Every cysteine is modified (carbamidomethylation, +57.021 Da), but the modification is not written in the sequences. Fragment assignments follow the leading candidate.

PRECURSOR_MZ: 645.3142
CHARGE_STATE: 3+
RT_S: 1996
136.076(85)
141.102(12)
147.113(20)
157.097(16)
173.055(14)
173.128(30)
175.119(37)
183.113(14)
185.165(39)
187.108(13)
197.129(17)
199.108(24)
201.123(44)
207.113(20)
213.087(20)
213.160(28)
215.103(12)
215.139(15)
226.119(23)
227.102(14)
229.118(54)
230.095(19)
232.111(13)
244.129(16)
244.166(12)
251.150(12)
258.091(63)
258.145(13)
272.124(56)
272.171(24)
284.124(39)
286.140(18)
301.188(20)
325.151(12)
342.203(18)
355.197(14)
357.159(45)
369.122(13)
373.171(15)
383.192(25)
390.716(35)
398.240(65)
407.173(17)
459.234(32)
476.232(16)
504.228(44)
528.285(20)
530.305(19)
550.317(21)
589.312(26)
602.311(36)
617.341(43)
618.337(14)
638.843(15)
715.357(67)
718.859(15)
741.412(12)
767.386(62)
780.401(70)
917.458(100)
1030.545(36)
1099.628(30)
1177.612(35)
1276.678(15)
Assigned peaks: 175.119 [y1 +R] | 530.305 [y5] | 617.341 [y6 +S] | 780.401 [y7 +Y] | 917.458 [y8 +H] | 459.234 [y8^2+] | 1030.545 [y9 +I] | 1177.612 [y10 +F] | 589.312 [y10^2+] | 1276.678 [y11 +V] | 638.843 [y11^2+] | 718.859 [y12^2+ +C] | 767.386 [y13^2+ +P] | 173.055 [b2 +GD] | 272.124 [b3 +V] | 244.129 [a3] | 357.159 [internal-PCV] | 407.173 [internal-CVF] | 504.228 [internal-PCVF] | 136.076 [immonium Y]
Call: GDVEPCVFIHYSGANIR, 0.99
Formula: C85H128N24O26S | Monoisotopic mass: 1932.9152 Da | Error: +2.9 ppm | Bonds covered: 12 of 16 | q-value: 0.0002 | Stretches of unproven order: G1-D2, G13-I16

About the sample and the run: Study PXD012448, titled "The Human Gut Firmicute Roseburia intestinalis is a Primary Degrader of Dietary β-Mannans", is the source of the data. Source organism: Roseburia intestinalis L1-82. Recorded for this sample: strain: L1-82; genome: PRJNA30005; medium: YCFA with 0.5% acetylated galactoglucomannan; time: mid-exponential phase. Enzymatic digestion was performed using trypsin. The instrument in this experiment was Q Exactive; ions were fragmented by HCD.